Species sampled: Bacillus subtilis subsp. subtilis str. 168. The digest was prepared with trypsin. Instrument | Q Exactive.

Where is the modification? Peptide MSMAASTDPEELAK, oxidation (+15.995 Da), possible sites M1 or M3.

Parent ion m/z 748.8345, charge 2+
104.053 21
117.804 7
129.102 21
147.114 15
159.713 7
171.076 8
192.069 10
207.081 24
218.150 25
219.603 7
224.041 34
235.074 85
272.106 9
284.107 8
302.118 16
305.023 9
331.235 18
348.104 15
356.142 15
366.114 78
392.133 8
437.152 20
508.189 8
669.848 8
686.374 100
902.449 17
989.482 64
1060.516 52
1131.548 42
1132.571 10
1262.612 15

The site of modification is M1; the peptide is M(ox)SMAASTDPEELAK. Supporting ion data: b2 at 235.074 and y12 at 1262.612. Fit: M1, not M3.

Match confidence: high
Marked peaks:
104.053 → imm M
129.102 → y1-H2O
147.114 → y1
171.076 → b2-CH4SO
207.081 → a2
218.150 → y2
235.074 → b2
302.118 → b3-CH4SO
331.235 → y3
348.104 → b3-H2O
366.114 → b3
437.152 → b4
508.189 → b5
686.374 → y6
902.449 → y8
989.482 → y9
1060.516 → y10
1131.548 → y11
1262.612 → y12